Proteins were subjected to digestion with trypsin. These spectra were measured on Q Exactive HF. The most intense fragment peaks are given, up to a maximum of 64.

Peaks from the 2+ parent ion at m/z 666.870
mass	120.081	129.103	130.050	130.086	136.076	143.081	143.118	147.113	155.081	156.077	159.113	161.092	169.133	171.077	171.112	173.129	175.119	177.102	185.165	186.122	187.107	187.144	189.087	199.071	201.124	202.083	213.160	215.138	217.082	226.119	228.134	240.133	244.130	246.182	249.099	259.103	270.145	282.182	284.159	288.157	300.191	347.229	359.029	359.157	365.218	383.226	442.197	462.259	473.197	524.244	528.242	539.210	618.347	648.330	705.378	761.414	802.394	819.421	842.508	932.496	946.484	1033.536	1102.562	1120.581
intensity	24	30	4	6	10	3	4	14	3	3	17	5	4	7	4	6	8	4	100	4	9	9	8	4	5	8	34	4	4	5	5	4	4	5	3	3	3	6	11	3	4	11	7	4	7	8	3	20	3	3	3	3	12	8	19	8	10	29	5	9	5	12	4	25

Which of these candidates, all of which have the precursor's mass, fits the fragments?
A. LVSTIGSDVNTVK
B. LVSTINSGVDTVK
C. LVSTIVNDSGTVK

B, LVSTINSGVDTVK.

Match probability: 0.99
Interpreted peaks:
147.113,y(1)
246.182,y(2)
347.229,y(3)
462.259,y(4)
618.347,y(6)
705.378,y(7)
819.421,y(8)
932.496,y(9)
1120.581,y(11)
213.160,b(2)
300.191,b(3)
129.103,y(1)-H2O
130.086,y(1)-NH3
802.394,y(8)-NH3
1102.562,y(11)-H2O
282.182,b(3)-H2O
383.226,b(4)-H2O
185.165,a(2)
159.113,int(VS-CO)
161.092,int(ST-CO)
171.077,int(ST-H2O)
173.129,int(TV-CO)
187.107,int(VS)
187.144,int(TI-CO)
189.087,int(ST)
199.071,int(DT-H2O)
201.124,int(TV)
202.083,int(NS)
215.138,int(TI)
217.082,int(DT)
226.119,int(SGV-H2O)
228.134,int(IN)
244.130,int(SGV)
259.103,int(NSG)
270.145,int(VST-H2O)
288.157,int(VST)
359.157,int(SGVD)